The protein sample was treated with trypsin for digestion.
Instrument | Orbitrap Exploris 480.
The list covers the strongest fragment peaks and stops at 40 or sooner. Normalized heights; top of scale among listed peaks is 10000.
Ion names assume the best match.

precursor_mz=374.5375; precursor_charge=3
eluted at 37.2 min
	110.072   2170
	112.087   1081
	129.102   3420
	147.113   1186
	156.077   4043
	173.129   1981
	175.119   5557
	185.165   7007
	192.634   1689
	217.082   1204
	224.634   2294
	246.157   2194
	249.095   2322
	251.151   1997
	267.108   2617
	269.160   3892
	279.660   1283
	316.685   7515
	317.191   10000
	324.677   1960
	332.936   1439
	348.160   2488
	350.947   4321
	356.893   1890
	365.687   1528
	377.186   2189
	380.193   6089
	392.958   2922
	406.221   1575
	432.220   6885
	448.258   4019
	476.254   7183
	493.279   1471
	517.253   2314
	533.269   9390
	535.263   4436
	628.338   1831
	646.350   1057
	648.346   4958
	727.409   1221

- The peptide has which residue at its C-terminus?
  Arginine (R).

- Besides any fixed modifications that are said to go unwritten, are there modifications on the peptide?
  Yes, modified as follows: oxidation on M3.

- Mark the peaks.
  317.191	y3
533.269	y5
476.254	b4
432.220	y4
175.119	y1
448.258	a4
348.160	int(TM[Oxidation]V)
246.157	y2
377.186	b3
628.338	y6-H2O
727.409	y7-H2O
112.087	immonium R-NH3
646.350	y6

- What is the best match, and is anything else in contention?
  KTM[Oxidation]VLTDAAR
Estimated confidence: secure
Other candidates: none in contention

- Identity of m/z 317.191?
  Peak at m/z 317.191, assigned y3: the last 3 residues (AAR), charge 1+.